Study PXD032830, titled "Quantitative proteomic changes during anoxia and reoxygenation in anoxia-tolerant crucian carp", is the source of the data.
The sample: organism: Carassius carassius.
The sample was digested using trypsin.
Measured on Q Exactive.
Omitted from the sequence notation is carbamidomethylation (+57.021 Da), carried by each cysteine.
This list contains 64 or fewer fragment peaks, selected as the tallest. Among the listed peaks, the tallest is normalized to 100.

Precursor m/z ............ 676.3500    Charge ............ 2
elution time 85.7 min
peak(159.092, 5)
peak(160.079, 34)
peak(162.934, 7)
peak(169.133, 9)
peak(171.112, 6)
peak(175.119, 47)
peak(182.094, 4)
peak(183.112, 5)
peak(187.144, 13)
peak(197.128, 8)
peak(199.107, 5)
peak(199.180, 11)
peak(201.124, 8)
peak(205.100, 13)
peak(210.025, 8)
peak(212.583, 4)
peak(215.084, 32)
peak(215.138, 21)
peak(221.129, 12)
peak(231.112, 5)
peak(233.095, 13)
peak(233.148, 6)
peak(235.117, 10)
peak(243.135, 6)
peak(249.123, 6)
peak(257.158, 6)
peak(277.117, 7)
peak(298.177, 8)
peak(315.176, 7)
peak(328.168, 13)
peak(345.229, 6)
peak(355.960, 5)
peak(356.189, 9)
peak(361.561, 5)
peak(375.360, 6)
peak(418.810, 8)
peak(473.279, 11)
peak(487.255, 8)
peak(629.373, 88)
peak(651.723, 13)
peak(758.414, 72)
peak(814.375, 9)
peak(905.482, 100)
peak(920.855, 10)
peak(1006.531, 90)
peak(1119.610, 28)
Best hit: MTLTFEGVQAVR, 90%
Modifications: none
Molecular formula: C59H98N16O18S
Calculated monoisotopic mass: 1350.6966 Da
Precursor error: -8.2 ppm
Bonds covered: 7 of 11
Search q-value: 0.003
Precursor neutral mass: 1350.685 Da
Specificity: one end was not made by the enzyme
Assignments: 171.112 AV internal | 175.119 y1 | 187.144 TL-28 internal | 197.128 TL-18 internal | 205.100 a2 | 215.084 b2-18 | 215.138 TL internal | 221.129 TF-28 internal | 231.112 TF-18 internal | 233.095 b2 | 249.123 TF internal | 257.158 y2-17 | 277.117 FE internal | 328.168 b3-18 | 356.189 GVQA internal | 473.279 y4 | 629.373 y6 | 758.414 y7 | 905.482 y8 | 1006.531 y9 | 1119.610 y10